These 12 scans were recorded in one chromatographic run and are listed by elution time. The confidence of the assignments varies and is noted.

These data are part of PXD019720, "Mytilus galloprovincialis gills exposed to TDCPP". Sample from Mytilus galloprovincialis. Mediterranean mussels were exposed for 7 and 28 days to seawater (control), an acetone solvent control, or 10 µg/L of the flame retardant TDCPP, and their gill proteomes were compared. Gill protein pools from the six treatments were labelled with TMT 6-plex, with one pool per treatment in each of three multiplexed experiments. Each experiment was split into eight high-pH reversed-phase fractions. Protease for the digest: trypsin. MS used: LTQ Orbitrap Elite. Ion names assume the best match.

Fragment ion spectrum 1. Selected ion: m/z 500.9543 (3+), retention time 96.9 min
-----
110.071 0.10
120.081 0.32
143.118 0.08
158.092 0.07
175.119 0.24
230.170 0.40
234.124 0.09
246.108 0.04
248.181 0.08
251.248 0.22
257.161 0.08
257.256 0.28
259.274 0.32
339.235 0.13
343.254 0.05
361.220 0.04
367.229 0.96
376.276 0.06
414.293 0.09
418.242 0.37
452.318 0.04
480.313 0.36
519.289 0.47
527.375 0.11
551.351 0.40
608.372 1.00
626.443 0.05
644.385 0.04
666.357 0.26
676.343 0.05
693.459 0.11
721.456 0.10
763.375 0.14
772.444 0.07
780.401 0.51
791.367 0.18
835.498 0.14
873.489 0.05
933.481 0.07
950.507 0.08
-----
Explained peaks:
110.071	imm H
120.081	imm F
158.092	y1-NH3
175.119	y1
230.170	tag ion
246.108	int TGS
257.161	y2-NH3
339.235	a1
361.220	y3
367.229	b1
418.242	y4
452.318	a2
480.313	b2
519.289	y5
551.351	b3
608.372	b4
666.357	y6
693.459	a5
721.456	b5
763.375	y7-NH3
780.401	y7
835.498	b6
933.481	y9-NH3
950.507	y9
Assignment: [+229.1629]-HLAGINFTGSVR (near certain)
Precursor mass error: -0.1 ppm
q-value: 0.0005
Protein's organism: Mytilus galloprovincialis

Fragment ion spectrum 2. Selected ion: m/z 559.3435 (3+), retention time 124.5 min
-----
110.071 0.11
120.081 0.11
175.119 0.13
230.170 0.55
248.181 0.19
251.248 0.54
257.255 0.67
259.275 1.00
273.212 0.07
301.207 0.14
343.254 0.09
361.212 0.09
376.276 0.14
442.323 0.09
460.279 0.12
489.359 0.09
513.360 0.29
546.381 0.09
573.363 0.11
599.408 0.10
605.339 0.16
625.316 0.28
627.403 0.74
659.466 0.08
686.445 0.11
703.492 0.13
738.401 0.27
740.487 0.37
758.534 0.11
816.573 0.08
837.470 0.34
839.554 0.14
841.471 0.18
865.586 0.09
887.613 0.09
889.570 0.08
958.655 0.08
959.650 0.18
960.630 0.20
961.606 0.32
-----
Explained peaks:
110.071	imm H
175.119	y1
230.170	tag ion
343.254	b1
442.323	b2
513.360	b3
599.408	a4
625.316	y5
627.403	b4
738.401	y6
740.487	b5
837.470	y7
839.554	b6
Assignment: [+229.1629]-LVANLVVLGHQQR (near certain)
Precursor mass error: -0.6 ppm
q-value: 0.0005

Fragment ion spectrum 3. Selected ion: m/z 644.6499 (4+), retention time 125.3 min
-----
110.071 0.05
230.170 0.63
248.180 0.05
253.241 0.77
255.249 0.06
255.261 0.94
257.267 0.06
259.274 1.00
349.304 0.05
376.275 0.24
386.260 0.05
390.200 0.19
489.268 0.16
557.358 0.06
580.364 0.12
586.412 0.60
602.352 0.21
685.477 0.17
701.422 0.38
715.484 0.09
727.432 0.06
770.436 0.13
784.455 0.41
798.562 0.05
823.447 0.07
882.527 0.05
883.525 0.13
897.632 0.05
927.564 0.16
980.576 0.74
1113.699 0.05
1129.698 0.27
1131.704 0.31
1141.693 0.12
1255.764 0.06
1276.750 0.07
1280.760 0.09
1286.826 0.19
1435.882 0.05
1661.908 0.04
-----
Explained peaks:
230.170	tag ion
376.275	y1
580.364	y3
715.484	b3
727.432	y4
784.455	y5
882.527	y12++
883.525	y6
927.564	b5
980.576	y7
1113.699	a7
1141.693	b7
Assignment: [+229.1629]-GAK[+229.1629]PDITPK[+229.1629]PVGFGFK[+229.1629] (near certain)
Precursor mass error: -0.2 ppm
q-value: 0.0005
Protein's organism: Mytilus galloprovincialis

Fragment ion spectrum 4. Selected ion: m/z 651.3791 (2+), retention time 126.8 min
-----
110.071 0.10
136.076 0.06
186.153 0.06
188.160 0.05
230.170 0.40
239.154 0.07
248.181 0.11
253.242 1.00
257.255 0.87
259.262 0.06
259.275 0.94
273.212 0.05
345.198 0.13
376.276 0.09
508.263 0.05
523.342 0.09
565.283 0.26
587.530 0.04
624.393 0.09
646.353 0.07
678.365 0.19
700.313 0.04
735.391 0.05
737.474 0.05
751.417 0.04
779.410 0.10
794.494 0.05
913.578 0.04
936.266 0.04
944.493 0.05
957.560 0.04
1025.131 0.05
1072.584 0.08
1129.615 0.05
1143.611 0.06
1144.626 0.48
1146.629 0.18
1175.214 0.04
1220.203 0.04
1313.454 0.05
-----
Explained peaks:
136.076	imm Y
230.170	tag ion
376.276	y1
523.342	y2
565.283	b3
624.393	y3
678.365	b4
737.474	y4
751.417	a5
779.410	b5
Assignment: [+229.1629]-GYDLTFK[+229.1629] (very likely)
Precursor mass error: +0.3 ppm
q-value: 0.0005

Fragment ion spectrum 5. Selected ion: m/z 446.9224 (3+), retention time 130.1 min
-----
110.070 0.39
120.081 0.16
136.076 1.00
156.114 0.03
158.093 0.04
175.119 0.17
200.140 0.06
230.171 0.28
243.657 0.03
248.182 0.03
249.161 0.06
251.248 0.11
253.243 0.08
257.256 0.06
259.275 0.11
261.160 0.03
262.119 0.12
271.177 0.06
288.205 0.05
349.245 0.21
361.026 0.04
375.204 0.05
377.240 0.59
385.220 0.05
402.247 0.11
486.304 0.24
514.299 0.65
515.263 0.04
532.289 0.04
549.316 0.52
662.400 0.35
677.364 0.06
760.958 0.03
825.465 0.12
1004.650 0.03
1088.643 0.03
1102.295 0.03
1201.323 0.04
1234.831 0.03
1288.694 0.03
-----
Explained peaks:
110.070	imm H
120.081	imm F
136.076	imm Y
158.093	y1-NH3
175.119	y1
230.171	tag ion
261.160	int IF
262.119	int FN
271.177	y2-NH3
288.205	y2
349.245	a1
375.204	int IFN
377.240	b1
385.220	y3-NH3
402.247	y3
486.304	a2
514.299	b2
532.289	y4-NH3
549.316	y4
662.400	y5
677.364	b3
825.465	y6
Assignment: [+229.1629]-FHYIFNLR (near certain)
Precursor mass error: +0.5 ppm
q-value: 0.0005

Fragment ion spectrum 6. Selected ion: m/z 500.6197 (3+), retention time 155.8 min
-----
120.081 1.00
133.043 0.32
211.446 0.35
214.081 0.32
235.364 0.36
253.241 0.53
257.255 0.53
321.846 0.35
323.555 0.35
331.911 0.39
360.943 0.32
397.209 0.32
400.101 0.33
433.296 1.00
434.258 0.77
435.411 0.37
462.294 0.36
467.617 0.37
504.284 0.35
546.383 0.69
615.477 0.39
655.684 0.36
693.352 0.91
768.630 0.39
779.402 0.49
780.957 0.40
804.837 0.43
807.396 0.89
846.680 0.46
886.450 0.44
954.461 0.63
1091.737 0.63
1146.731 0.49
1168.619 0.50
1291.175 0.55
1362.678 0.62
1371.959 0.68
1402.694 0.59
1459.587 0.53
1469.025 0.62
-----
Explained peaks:
120.081	imm F
133.043	imm C(cam)
433.296	y2
434.258	b2
546.383	y3
693.352	b4
779.402	a5
807.396	b5
954.461	b6
Assignment: [+229.1629]-GFVC[+57.0215]NFLGK[+229.1629] (near certain)
Precursor mass error: +0.0 ppm
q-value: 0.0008

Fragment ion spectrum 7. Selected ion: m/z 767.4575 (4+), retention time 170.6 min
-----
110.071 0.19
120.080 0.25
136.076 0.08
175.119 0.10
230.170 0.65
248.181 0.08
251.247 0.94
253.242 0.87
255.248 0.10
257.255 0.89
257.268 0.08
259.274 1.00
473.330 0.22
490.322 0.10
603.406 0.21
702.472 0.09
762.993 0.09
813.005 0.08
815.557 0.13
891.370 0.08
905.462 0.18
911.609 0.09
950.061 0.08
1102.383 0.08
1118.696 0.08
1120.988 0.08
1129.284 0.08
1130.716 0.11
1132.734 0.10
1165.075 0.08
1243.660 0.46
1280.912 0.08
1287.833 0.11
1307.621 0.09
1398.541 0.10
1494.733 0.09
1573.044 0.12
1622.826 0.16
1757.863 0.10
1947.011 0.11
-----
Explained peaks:
120.080	imm F
136.076	imm Y
230.170	tag ion
473.330	y2
490.322	b2
603.406	b3
702.472	b4
815.557	b5
1287.833	b7
Assignment: [+229.1629]-FLLVLK[+229.1629]DPC[+57.0215]YELSEAK[+229.1629]PK[+229.1629] (very likely)
Precursor mass error: -0.0 ppm
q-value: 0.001
Protein's organism: Mytilus galloprovincialis

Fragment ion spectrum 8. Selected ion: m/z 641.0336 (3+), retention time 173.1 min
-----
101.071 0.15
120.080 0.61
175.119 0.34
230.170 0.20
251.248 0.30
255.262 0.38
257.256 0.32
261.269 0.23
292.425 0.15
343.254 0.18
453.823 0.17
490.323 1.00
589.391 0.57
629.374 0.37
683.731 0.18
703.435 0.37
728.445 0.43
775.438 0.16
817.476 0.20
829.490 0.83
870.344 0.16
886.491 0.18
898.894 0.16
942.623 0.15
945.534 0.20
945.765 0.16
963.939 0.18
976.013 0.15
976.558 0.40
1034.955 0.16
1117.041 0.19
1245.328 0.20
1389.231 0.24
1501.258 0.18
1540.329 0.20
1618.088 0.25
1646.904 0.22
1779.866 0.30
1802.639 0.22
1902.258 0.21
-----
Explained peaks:
101.071	imm Q
120.080	imm F
175.119	y1
230.170	tag ion
343.254	b1
490.323	b2
589.391	b3
629.374	y5
703.435	b4
728.445	y6
817.476	b5
829.490	y7
945.534	b6
976.558	y8
Assignment: [+229.1629]-LFVNNQFTVLQNVR (near certain)
Precursor mass error: +0.3 ppm
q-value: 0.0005
Protein's organism: Mytilus galloprovincialis

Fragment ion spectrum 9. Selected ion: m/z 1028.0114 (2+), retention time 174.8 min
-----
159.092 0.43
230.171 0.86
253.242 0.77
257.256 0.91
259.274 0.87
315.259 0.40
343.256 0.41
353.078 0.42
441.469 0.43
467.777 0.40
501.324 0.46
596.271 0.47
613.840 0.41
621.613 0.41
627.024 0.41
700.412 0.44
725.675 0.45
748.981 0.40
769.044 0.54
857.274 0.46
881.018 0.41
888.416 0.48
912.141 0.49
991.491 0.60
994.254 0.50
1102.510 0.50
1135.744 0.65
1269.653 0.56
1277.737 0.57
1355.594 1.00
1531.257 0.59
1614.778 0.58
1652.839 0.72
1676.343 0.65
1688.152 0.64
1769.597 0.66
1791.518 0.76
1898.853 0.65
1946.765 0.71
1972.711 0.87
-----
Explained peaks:
159.092	imm W
230.171	tag ion
315.259	a1
343.256	b1
501.324	b3
700.412	b5
1355.594	y11
Assignment: [+229.1629]-LSAAQAWSTWEMTTSR (toss-up)

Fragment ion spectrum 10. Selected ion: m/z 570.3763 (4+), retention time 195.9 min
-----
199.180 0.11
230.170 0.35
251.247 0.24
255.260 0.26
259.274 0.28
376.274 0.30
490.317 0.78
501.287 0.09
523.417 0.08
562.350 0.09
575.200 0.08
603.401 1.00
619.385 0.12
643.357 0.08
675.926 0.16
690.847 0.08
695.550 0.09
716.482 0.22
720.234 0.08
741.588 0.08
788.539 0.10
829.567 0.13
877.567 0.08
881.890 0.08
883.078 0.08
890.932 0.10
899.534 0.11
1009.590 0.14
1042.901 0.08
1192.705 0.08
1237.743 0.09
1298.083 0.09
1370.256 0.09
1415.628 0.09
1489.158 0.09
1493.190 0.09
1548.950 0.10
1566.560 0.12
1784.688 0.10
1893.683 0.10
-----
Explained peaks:
230.170	tag ion
376.274	y1
490.317	y2
603.401	y3
619.385	b7++
675.926	b8++
716.482	y4
829.567	y5
Assignment: [+229.1629]-TK[+229.1629]HLLDALVLLINK[+229.1629] (near certain)
Precursor mass error: +0.2 ppm
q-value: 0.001
Protein's organism: Mytilus galloprovincialis

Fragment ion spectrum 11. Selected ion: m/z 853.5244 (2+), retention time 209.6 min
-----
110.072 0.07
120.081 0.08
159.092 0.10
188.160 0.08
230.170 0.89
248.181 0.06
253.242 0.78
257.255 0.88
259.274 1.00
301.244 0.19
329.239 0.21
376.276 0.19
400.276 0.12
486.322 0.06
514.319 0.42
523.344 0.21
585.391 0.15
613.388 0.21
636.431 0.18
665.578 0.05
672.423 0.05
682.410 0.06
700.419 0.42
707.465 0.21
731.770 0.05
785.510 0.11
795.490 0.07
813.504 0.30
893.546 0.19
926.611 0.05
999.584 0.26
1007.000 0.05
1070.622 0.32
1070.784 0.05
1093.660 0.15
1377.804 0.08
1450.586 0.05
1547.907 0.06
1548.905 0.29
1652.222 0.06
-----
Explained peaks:
120.081	imm F
159.092	imm W
230.170	tag ion
301.244	a1
329.239	b1
376.276	y1
400.276	b2
486.322	a3
514.319	b3
523.344	y2
585.391	a4
613.388	b4
636.431	y3
672.423	a5
682.410	b5-H2O
700.419	b5
707.465	y4
785.510	a6
795.490	b6-H2O
813.504	b6
893.546	y5
999.584	b7
1070.622	b8
1093.660	y7
1377.804	y10
Assignment: [+229.1629]-VANVSLWALFK[+229.1629] (near certain)
Precursor mass error: +0.6 ppm
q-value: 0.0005
Protein's organism: Mytilus galloprovincialis

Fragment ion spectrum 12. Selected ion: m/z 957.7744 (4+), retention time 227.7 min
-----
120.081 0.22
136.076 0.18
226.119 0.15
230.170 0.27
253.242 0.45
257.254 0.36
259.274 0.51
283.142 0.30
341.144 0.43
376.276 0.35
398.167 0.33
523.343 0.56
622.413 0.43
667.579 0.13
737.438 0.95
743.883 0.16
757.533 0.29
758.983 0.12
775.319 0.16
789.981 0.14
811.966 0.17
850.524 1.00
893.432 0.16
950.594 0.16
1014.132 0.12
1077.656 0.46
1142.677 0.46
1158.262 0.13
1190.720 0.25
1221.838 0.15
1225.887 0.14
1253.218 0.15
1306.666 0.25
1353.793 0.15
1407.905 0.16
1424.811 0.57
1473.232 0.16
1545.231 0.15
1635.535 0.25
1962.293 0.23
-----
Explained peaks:
120.081	imm F
136.076	imm Y
226.119	int QP
230.170	tag ion
283.142	int PGQ
341.144	int PQD
376.276	y1
398.167	int GPQD
523.343	y2
622.413	y3
737.438	y4
757.533	b3
850.524	y5
1077.656	y8
1142.677	b7
1190.720	y9
1353.793	y10
1424.811	b10
Assignment: [+229.1629]-VAK[+229.1629]PGC[+57.0215]APGQPVFYGPQDFYIGAVIDVFK[+229.1629] (very likely)
Precursor mass error: -1.2 ppm
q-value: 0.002
Protein's organism: Mytilus galloprovincialis